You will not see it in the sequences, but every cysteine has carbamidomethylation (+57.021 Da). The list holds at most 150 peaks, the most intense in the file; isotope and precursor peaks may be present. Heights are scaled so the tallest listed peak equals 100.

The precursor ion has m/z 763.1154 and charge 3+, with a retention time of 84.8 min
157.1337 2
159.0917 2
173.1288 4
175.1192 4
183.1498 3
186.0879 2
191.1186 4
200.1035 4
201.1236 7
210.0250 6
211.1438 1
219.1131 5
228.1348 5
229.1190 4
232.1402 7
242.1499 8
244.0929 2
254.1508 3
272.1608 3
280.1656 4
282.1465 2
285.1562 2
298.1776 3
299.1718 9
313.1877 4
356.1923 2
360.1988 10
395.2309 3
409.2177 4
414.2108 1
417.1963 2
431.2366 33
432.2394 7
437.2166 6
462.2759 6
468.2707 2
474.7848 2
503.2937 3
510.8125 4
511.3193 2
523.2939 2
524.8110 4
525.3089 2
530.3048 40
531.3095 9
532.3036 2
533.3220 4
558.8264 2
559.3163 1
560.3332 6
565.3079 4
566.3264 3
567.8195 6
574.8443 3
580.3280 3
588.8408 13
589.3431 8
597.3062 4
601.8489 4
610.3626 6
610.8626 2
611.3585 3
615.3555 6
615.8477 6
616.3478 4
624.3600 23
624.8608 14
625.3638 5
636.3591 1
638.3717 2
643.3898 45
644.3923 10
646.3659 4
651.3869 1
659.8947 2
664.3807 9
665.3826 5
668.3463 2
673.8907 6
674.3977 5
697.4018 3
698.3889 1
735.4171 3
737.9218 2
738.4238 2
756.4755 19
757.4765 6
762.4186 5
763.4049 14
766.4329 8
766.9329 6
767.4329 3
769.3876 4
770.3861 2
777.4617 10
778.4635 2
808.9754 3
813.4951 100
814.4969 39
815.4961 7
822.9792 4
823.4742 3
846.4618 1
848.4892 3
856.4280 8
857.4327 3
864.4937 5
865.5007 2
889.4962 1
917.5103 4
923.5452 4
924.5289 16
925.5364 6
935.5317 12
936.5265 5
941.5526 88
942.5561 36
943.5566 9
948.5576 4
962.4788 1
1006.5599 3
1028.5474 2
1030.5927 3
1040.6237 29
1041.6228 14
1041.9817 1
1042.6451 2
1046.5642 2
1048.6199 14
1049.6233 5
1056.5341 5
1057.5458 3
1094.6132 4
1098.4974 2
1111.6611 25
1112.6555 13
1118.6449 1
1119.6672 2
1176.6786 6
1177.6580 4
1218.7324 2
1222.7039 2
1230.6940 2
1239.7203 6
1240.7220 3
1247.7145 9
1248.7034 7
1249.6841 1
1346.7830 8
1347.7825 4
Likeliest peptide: LDAHKVLSALQAVQGLLVAQGR, probability 0.99
Mods: none; Intensity explained: 80%; Bonds covered: 19 of 21; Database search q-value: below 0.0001; Source protein: Angiotensinogen (AGT, P01019); Protein positions: 166-187; Stretches of unproven order: L1-D2, A3-H4
Matched peaks:
  175.1192 y1
  232.1402 y2
  360.1988 y3
  431.2366 y4
  530.3048 y5
  643.3898 y6
  756.4755 y7
  813.4951 y8
  941.5526 y9
  1040.6237 y10
  1111.6611 y11
  1239.7203 y12
  229.1190 b2
  437.2166 b4
  219.1131 b4²⁺
  565.3079 b5
  664.3807 b6
  777.4617 b7
  864.4937 b8
  935.5317 b9
  468.2707 b9²⁺
  1048.6199 b10
  524.8110 b10²⁺
  1176.6786 b11
  588.8408 b11²⁺
  1247.7145 b12
  624.3600 b12²⁺
  1346.7830 b13
  673.8907 b13²⁺
  737.9218 b14²⁺
  766.4329 b15²⁺
  822.9792 b16²⁺
  414.2108 y4-NH3
  924.5289 y9-NH3
  1222.7039 y12-NH3
  282.1465 b3-H2O
  646.3659 b6-H2O
  580.3280 b11-NH3²⁺
  1230.6940 b12-NH3
  615.3555 b12-H2O²⁺
  615.8477 b12-NH3²⁺
  201.1236 a2
  272.1608 a3
  409.2177 a4
  186.0879 QG internal
  200.1035 QA internal
  228.1348 VQ internal
  242.1499 LQ internal
  285.1562 VQG internal
  299.1718 QAV internal
  313.1877 ALQ internal
  356.1923 AVQG internal
  432.2394 y4 13C
  525.3089 b10²⁺ 13C
  531.3095 y5 13C
  589.3431 b11²⁺ 13C
  616.3478 b12-NH3²⁺ 13C
  624.8608 b12²⁺ 13C
  625.3638 b12²⁺ 13C2
  644.3923 y6 13C
  665.3826 b6 13C
  674.3977 b13²⁺ 13C
  738.4238 b14²⁺ 13C
  757.4765 y7 13C
  766.9329 b15²⁺ 13C
  767.4329 b15²⁺ 13C2
  778.4635 b7 13C
  814.4969 y8 13C
  815.4961 y8 13C2
  823.4742 b16²⁺ 13C
  865.5007 b8 13C
  925.5364 y9-NH3 13C
  942.5561 y9 13C
  943.5566 y9 13C2
  1041.6228 y10 13C
  1049.6233 b10 13C
  1112.6555 y11 13C
  1240.7220 y12 13C
  1347.7825 b13 13C

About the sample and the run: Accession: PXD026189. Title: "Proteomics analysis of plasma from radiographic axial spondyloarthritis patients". Sample: Homo sapiens. Recorded for this sample: material: depleted plasma; treatment: adalimumab; clinical group: axial spondyloarthritis, non-responder. Enzyme: trypsin. Spectra were acquired on Q Exactive HF.